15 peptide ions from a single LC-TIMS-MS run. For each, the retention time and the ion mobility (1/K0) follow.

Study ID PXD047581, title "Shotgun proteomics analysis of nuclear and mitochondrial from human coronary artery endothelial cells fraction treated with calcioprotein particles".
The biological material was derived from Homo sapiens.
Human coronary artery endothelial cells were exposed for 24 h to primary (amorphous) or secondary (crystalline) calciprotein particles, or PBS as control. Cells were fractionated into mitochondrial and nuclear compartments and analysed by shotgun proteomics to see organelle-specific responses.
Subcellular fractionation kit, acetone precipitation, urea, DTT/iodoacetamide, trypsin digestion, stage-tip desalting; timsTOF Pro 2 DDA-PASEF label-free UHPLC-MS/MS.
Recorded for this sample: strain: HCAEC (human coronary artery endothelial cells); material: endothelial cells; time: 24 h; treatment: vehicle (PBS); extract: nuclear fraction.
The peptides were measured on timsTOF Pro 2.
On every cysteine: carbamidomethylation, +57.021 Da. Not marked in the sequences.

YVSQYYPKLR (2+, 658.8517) RT 18.6 min; 1/K0 = 0.998
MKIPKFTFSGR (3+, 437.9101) RT 24.9 min; 1/K0 = 0.783
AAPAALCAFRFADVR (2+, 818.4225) RT 36.3 min; 1/K0 = 1.087
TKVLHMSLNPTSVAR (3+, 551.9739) RT 20.7 min; 1/K0 = 0.797
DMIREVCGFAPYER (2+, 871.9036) RT 33.0 min; 1/K0 = 1.066
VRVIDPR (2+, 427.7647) RT 10.0 min; 1/K0 = 0.814
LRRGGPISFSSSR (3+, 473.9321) RT 10.9 min; 1/K0 = 0.785
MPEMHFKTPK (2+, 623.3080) RT 15.2 min; 1/K0 = 0.954
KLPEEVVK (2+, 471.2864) RT 11.6 min; 1/K0 = 0.811
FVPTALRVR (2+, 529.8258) RT 19.8 min; 1/K0 = 0.902
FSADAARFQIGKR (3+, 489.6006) RT 17.7 min; 1/K0 = 0.797
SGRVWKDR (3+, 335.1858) RT 7.2 min; 1/K0 = 0.685
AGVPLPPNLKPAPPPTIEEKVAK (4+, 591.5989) RT 33.0 min; 1/K0 = 0.893
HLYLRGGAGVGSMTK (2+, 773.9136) RT 14.1 min; 1/K0 = 1.044
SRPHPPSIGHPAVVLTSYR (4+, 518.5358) RT 21.0 min; 1/K0 = 0.860